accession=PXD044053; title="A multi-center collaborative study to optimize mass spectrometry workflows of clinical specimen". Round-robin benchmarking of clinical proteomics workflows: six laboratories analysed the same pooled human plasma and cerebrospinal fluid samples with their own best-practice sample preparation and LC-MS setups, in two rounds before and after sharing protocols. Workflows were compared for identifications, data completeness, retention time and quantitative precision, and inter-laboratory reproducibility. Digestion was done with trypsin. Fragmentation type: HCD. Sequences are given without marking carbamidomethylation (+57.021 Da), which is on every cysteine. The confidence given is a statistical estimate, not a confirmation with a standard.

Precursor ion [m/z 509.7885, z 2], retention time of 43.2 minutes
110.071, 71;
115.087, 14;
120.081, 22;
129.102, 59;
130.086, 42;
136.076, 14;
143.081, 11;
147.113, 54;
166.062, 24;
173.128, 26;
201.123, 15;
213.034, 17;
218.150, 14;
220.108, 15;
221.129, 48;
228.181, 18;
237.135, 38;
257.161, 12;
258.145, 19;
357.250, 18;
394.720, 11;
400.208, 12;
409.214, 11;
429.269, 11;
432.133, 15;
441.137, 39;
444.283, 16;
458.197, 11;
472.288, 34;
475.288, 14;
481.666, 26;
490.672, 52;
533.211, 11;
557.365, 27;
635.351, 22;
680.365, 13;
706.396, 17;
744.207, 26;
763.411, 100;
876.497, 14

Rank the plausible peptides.
1. AAIGAYPLSR	almost certain, 99%

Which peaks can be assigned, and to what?
115.087 = a(2); 136.076 = imm Y; 143.081 = b(2); 472.288 = y(4); 635.351 = y(5); 706.396 = y(6); 763.411 = y(7); 876.497 = y(8)

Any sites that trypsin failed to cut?
None.

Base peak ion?
The annotation at m/z 763.411 is y(7), which stands for the last 7 residues (GAYPLSR), charge 1+.